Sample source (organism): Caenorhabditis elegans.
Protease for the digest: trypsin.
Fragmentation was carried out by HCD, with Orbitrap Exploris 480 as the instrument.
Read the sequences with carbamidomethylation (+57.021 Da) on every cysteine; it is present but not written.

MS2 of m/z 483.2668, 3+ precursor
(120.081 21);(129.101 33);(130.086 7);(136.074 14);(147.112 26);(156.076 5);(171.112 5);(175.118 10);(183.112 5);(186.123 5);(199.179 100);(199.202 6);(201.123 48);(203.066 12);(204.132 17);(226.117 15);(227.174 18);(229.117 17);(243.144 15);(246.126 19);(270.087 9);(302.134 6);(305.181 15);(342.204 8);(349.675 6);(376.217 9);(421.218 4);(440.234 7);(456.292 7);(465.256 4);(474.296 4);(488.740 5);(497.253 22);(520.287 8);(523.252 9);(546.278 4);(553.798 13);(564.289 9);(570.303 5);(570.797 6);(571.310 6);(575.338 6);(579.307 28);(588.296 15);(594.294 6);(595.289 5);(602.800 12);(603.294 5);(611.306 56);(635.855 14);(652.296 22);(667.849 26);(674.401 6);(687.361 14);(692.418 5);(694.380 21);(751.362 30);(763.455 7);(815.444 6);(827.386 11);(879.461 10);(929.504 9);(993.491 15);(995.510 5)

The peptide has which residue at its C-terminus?
Lysine, K.

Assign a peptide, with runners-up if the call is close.
IIDINKVEM(+15.99)ATGK
Probability correct: 0.99
Lower-ranked matches: none

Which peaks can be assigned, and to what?
129.101  y1-H2O
130.086  y1-NH3
147.112  y1
186.123  y2-H2O
199.179  a2
201.123  int. ID-CO
204.132  y2
227.174  b2
229.117  int. ID
243.144  int. NK
305.181  y3
342.204  b3
376.217  y4
440.234  y8²⁺
465.256  y9-CH4SO²⁺
488.740  y9-NH3²⁺
497.253  y9²⁺
523.252  y5
553.798  y10²⁺
579.307  y11-CH4SO²⁺
588.296  y6-CH4SO
602.800  y11-NH3²⁺
611.306  y11²⁺
635.855  y12-CH4SO²⁺
652.296  y6
667.849  y12²⁺
687.361  y7-CH4SO
751.362  y7
879.461  y8
929.504  y9-CH4SO
993.491  y9